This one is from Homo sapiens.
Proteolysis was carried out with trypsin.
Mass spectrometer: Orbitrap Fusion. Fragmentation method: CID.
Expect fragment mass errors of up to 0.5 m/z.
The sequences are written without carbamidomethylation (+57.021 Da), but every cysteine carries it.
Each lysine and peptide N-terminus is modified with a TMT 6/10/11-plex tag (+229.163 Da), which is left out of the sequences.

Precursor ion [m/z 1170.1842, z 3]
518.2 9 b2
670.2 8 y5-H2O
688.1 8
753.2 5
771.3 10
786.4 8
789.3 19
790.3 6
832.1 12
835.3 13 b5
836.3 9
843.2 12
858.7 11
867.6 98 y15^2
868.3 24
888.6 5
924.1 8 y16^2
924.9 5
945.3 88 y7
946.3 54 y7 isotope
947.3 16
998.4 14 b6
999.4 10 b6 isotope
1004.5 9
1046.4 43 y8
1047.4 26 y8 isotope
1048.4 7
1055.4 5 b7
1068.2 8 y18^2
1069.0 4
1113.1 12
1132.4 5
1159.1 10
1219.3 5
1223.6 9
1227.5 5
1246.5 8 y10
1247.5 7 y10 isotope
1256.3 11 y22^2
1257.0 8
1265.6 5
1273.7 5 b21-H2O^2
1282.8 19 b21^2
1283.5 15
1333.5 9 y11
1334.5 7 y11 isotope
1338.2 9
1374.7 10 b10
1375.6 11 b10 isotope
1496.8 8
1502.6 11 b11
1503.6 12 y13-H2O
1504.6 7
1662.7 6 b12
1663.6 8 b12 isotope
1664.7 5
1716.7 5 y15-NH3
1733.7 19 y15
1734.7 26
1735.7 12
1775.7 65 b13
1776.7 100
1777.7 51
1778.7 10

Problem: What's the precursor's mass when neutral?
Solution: Result 3507.531 Da; calc: (m/z − 1.00728) × 3.

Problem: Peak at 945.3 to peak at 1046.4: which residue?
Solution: It works out to 101.1, which fits threonine (T) (residue mass 101.0).

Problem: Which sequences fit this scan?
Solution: CQPGYYGDGFQCIPDSTSSLTPCEQQQR
Probability correct: 99%

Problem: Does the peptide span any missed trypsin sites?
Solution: No missed cleavages.

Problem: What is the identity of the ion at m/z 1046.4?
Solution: The signal at m/z 1046.4 corresponds to y8, namely the last 8 residues (TPCEQQQR), charge 1+.

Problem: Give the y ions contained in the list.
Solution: y7, y8, y10, y11, y15, y16, y18 and y22.